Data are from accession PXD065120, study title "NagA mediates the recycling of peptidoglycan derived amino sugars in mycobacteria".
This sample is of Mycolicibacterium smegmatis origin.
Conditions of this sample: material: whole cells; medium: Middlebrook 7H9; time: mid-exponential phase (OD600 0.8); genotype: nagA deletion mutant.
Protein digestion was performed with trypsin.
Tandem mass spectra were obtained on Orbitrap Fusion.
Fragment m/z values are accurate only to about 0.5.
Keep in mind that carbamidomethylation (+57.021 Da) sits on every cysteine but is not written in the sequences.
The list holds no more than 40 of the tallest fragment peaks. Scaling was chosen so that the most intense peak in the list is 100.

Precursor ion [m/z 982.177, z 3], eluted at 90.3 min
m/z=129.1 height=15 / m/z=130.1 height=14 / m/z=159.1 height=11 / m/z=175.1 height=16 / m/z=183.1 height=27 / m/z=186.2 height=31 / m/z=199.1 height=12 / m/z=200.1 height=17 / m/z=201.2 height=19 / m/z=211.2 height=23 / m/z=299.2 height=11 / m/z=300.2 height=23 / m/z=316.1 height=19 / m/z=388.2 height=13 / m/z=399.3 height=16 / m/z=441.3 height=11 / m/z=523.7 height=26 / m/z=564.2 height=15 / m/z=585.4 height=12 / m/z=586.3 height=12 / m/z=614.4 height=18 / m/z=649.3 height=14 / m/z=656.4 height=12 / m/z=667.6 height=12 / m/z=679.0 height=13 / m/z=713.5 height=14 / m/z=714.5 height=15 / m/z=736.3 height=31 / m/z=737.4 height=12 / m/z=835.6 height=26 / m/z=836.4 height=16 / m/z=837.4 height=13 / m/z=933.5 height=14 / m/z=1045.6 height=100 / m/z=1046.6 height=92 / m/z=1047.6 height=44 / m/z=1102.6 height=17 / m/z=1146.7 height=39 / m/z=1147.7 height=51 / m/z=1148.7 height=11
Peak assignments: 175.1 = y1 +R, 388.2 = y3 +NV, 649.3 = y5 +NF, 736.3 = y6 +S, 835.6 = y7 +V, 1045.6 = y9 +PI, 1146.7 = y10 +T, 186.2 = b2 +GK, 299.2 = b3 +L, 614.4 = b5 +WE, 713.5 = b6 +V, 159.1 = imm W, 737.4 = y6 M+1, 836.4 = y7 M+1
Proposed peptide: GKLWEVTATDEAVQGNVTPIVSNFNVR
Certainty: probable
PTMs: none
Formula: C130H206N36O42
Calculated mass: 2943.5090 Da
Bonds covered: 11 of 26
Source protein: MPT63-like domain-containing protein (MSMEI_5264, I7G7L1)
Species: Mycolicibacterium smegmatis
Residues whose order the peaks leave open: G1-K2, W4-E5, T7-V17, P19-I20, N23-F24, N25-V26